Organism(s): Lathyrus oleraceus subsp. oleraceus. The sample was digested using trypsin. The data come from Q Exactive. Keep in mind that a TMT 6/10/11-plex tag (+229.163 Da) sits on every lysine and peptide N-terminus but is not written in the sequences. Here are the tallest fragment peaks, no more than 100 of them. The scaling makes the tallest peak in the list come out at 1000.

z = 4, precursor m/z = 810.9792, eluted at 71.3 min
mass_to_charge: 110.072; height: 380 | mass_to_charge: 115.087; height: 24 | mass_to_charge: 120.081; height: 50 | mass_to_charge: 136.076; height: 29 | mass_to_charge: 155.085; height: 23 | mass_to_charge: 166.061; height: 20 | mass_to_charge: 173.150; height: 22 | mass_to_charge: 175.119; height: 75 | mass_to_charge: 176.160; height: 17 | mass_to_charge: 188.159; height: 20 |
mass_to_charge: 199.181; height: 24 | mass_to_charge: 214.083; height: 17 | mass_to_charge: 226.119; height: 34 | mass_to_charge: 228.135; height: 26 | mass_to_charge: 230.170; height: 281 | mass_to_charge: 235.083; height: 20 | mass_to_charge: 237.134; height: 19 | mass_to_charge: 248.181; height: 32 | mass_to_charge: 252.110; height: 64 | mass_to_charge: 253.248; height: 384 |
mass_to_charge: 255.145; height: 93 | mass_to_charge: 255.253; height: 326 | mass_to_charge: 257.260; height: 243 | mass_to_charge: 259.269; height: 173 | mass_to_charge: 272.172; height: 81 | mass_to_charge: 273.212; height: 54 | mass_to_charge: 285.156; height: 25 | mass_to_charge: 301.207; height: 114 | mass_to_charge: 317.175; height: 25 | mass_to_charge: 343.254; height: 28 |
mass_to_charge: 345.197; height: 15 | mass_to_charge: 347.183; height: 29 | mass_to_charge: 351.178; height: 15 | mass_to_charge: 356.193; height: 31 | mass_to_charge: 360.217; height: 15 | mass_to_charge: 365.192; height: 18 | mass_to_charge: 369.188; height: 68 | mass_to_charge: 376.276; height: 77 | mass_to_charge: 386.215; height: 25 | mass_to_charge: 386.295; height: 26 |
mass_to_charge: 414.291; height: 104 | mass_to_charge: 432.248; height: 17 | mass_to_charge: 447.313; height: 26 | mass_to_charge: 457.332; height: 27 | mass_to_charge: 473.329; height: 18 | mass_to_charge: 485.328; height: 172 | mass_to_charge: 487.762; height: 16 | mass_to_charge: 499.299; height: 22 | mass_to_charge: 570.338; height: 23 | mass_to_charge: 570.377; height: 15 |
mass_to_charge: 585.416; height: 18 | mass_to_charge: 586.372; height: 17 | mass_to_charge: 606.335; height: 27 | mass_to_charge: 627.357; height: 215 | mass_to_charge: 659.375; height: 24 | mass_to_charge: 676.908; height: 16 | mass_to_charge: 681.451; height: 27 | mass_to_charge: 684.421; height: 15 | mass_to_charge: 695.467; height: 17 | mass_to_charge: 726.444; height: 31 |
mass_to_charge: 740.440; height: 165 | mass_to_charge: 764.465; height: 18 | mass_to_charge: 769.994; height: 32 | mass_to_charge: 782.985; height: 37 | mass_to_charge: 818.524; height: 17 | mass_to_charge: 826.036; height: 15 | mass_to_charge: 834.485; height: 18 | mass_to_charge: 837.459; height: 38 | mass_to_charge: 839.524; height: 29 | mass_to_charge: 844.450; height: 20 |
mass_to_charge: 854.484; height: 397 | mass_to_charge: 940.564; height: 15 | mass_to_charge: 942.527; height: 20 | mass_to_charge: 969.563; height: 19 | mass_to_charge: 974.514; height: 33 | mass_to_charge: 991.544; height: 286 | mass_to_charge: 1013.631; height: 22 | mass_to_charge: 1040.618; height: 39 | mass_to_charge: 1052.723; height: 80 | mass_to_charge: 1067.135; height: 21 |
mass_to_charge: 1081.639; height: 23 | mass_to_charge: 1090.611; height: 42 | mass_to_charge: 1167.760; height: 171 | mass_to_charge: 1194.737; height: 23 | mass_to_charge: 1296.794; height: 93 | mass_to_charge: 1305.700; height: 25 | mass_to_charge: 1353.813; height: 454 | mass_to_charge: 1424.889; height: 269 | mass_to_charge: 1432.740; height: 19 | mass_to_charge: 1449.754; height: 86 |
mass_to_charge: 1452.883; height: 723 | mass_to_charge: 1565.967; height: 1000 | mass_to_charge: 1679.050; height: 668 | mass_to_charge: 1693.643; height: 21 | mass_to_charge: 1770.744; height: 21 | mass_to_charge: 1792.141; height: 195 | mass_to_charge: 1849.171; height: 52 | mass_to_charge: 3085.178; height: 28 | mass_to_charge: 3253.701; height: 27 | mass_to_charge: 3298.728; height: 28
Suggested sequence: ALAPLKDEGVLIIGSGSAVHNLGAINPR (prob. 99%)
Formula: C139[13C]8H248N38[15N]2O41 | Observed mass: 3239.888 Da
Marked peaks:
1565.967 → b11
1452.883 → b10
1679.050 → b12
1353.813 → b9
854.484 → y8
110.072 → immonium H
991.544 → y9
230.170 → whole tag
1424.889 → a10
627.357 → y6
1792.141 → b13
485.328 → b3
1167.760 → b7
740.440 → y7
301.207 → b1
414.291 → b2
1296.794 → b8
255.145 → y2-17
1449.754 → y15
272.172 → y2
1052.723 → b6
175.119 → y1
369.188 → y3-17
252.110 → int. HN
273.212 → a1
1849.171 → b14
1090.611 → y10
1040.618 → b17(2+)
837.459 → y8-17
974.514 → y9-17
356.193 → int. NLGA
457.332 → a3
228.135 → int. NL
386.295 → a2
1305.700 → y13
386.215 → y3
285.156 → int. NLG
570.338 → y5
499.299 → y4
1067.135 → b18-18(2+)
237.134 → int. VH
1432.740 → y15-17
365.192 → int. HNL
834.485 → b21(3+)
695.467 → b5
586.372 → int. LKD
487.762 → y9-17(2+)
351.178 → int. VHN